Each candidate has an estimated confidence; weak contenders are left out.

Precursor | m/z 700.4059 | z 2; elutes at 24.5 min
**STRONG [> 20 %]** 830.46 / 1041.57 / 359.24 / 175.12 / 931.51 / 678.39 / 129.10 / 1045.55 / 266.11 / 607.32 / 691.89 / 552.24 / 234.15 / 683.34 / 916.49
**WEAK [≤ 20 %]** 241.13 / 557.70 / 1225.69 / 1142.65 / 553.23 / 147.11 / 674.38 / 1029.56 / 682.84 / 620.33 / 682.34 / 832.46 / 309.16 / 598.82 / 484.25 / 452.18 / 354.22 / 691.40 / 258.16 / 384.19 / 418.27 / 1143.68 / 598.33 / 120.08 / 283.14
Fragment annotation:
175.12: y1 +R
359.24: y3 +LA
674.38: y6 +SLD
916.49: y8 +NQ
1029.56: y9 +I
1142.65: y10 +L
258.16: b2 +TR
1041.57: b9
1225.69: b11 +LA
241.13: b2-NH3
354.22: b3-NH3
691.40: parent-H2O++
691.89: parent-NH3++
Possible peptides:
* TRLINQSLDLAR: confident
PTMs: none
Elemental formula: C59H106N20O19
Residues the ladder does not order: T1-R2, N5-Q6, S7-D9, L10-A11

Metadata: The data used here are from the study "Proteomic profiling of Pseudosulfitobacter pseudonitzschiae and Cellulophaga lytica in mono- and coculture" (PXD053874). Organisms in this study: Cellulophaga lytica and Pseudosulfitobacter pseudonitzschiae. Conditions of this sample: material: cells from agar colonies; medium: RMAR agar (1.2% agar). Proteolysis was carried out with trypsin. Mass spectrometer Orbitrap Exploris 480, fragmentation HCD.